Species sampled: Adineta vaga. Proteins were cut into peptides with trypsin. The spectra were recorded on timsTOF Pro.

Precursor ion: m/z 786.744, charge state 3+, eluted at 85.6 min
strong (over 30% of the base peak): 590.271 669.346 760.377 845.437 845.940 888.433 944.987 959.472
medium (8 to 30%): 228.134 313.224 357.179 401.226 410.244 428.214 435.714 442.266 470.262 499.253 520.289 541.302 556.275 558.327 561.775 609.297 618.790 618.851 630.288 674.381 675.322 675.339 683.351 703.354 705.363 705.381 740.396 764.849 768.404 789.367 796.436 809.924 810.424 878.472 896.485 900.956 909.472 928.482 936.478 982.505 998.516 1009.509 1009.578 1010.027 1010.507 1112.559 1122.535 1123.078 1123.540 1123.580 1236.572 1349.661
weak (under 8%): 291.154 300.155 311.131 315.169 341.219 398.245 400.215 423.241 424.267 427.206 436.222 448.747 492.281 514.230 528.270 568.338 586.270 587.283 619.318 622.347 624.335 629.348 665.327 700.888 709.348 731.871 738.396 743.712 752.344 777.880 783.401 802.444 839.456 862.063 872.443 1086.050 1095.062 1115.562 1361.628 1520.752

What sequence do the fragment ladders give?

The neutral mass is 2357.210 Da for the 3+ precursor at m/z 786.744.

Series: y; read from: C-terminus; start: water plus a proton (19.018):
y? 427.206: +408.188 = a gap of unknown composition
y? 590.271: +163.065 = Y
y? 703.354: +113.083 = L/I
y? 760.377: +57.023 = G
y? 888.433: +128.056 = Q
y? 959.472: +71.039 = A
y? 1122.535: +163.063 = Y
y? 1236.572: +114.037 = N
y? 1349.661: +113.089 = L/I
Remaining mass between the last y ion and MH+: 1008.56 = a gap of unknown composition

b ions in order from the N-terminus, measured from a proton (1.007):
b? 228.134: +227.127 = perhaps A + R, or L/I + N, or Q + V (order unknown)
b? 341.219: +113.085 = L/I
b? 470.262: +129.043 = E
b? 541.302: +71.040 = A
b? 669.346: +128.044 = Q
b? 740.396: +71.050 = A
b? 839.456: +99.060 = V
b? 896.485: +57.029 = G
b? 1009.578: +113.093 = L/I

The steps fix <gap 227.127>LEAQAVGLLNYAQGLY<gap 408.188>, where a mass stands for residues that they leave open. Mass does not tell L from I, so L stands for either.

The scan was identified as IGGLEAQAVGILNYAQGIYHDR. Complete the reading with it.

IGG weighs 227.127, for the gap of 227.127.
HDR weighs 408.187, for the gap of 408.188.
The whole peptide comes to 2357.213 Da, against 2357.210 measured.

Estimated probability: 99%
Fragment ions: y3 427.206, y4 590.271, y5 703.354, y6 760.377, y7 888.433, y8 959.472, y9 1122.535, y9 2+ 561.775, y10 1236.572, y10 2+ 618.790, y11 1349.661, y11 2+ 675.339, y12 2+ 731.871, y14 2+ 809.924, y15 2+ 845.437, y16 2+ 909.472, y17 2+ 944.987, y18 2+ 1009.509, y21 2+ 1123.078, b3 228.134, b4 341.219, b5 470.262, b6 541.302, b7 669.346, b8 740.396, b9 839.456, b10 896.485, b11 1009.578, y7-H2O 2+ 435.714, y16-NH3 2+ 900.956, y17-NH3 2+ 936.478, y20-NH3 2+ 1086.050, b10-H2O 878.472, a4 313.224, a5 442.266, internal GLE 300.155, internal GGLE 357.179, y14 2+ isotope 810.424, y15 2+ isotope 845.940, y9 isotope 1123.540, y21 2+ isotope 1123.580